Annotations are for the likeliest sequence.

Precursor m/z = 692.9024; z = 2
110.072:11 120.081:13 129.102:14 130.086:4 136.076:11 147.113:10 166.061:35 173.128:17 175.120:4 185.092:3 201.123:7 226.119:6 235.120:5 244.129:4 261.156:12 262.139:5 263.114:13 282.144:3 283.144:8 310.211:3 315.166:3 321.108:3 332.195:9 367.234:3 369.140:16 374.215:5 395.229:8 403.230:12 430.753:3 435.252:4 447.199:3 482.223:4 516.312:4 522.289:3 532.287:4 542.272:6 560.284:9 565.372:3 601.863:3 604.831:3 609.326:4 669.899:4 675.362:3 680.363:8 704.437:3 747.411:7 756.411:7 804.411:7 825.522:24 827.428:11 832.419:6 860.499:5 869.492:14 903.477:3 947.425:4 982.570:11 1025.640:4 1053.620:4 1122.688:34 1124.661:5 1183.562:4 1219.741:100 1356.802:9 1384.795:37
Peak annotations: {"y1": 147.11, "y2": 261.16, "y3": 332.20, "y4": 403.23, "y5": 516.31, "y8": 825.52, "y10": 1025.64, "y11": 1122.69, "y12": 1219.74, "b1": 166.06, "b2": 263.11, "b4": 447.20, "b5": 560.28, "b7": 756.41, "b8": 869.49, "b8++": 435.25, "b9": 982.57, "b10": 1053.62, "b11": 1124.66, "y1-H2O": 129.10, "y1-NH3": 130.09, "y2-NH3": 244.13, "y3-NH3": 315.17, "y12-NH3++": 601.86, "b5-H2O": 542.27, "a2": 235.12, "a5": 532.29, "parent": 1384.80, "SI-CO internal": 173.13, "PS internal": 185.09, "SI internal": 201.12, "PPS internal": 282.14, "IPV internal": 310.21, "PPSI internal": 395.23, "PVLIAA internal": 565.37, "H immonium": 110.07}
Sequence: [+27.9949]-HPPSIPVLIAANK
Match confidence: good
Formula: C64H105N17O17
Matched intensity: 73%
Source protein: Signal recognition particle receptor subunit beta (SMACR_09603, A0A8S8ZKY3)
Residues: 246-258
Precursor neutral mass: 1383.790 Da
Order not shown by the fragments: P6-V7

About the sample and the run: Sample: Sordaria macrospora. The protease used was trypsin. These spectra were measured on Q Exactive HF. Fragment peaks have been charge-reduced to 1+ wherever their charge could be determined.